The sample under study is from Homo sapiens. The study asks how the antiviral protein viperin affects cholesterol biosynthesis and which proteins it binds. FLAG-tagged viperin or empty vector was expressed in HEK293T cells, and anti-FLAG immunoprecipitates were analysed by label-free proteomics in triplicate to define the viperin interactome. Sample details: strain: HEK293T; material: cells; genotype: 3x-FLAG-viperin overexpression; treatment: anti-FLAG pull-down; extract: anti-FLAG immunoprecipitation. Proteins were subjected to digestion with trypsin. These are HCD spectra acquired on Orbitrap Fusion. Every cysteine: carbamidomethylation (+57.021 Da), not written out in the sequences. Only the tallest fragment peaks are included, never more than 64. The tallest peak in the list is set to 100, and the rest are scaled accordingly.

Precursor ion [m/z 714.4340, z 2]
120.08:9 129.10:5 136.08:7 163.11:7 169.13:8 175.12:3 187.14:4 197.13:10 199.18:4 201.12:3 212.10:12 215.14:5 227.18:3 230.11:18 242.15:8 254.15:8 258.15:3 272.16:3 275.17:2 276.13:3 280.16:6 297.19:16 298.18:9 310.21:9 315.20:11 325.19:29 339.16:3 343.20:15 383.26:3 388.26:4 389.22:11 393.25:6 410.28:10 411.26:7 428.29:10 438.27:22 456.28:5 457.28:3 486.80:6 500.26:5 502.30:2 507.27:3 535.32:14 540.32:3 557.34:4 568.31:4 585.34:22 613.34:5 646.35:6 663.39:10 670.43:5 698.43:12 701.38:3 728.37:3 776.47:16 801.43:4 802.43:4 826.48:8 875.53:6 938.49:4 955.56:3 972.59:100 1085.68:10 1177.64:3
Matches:
#1 AGTLLPVIQFLQK, probability 0.99
Chemical formula: C68H114N16O17; Calculated monoisotopic mass: 1426.8548 Da; Precursor mass error: -0.9 ppm; Explained intensity: 75%; Backbone bonds with an ion: 9 of 12; From protein: Periodic tryptophan protein 2 homolog (PWP2, Q15269); Residues: 838-850; Observed mass: 1426.853 Da
Annotated peaks:
* 275.17 = y2
* 388.26 = y3
* 535.32 = y4
* 663.39 = y5
* 776.47 = y6
* 875.53 = y7
* 438.27 = y7 2+
* 972.59 = y8
* 486.80 = y8 2+
* 1085.68 = y9
* 230.11 = b3
* 343.20 = b4
* 456.28 = b5
* 129.10 = y1-H2O
* 258.15 = y2-NH3
* 646.35 = y5-NH3
* 955.56 = y8-NH3
* 212.10 = b3-H2O
* 325.19 = b4-H2O
* 315.20 = a4
* 428.29 = a5
* 169.13 = int. PV-CO
* 187.14 = int. TL-CO
* 197.13 = int. PV
* 199.18 = int. LL-CO
* 215.14 = int. TL
* 227.18 = int. LL
* 242.15 = int. IQ
* 254.15 = int. GTL-H2O
* 272.16 = int. GTL
* 276.13 = int. QF
* 310.21 = int. LPV
* 389.22 = int. IQF
* 502.30 = int. IQFL
* 585.34 = int. PVIQF
* 698.43 = int. PVIQFL
* 120.08 = imm(F)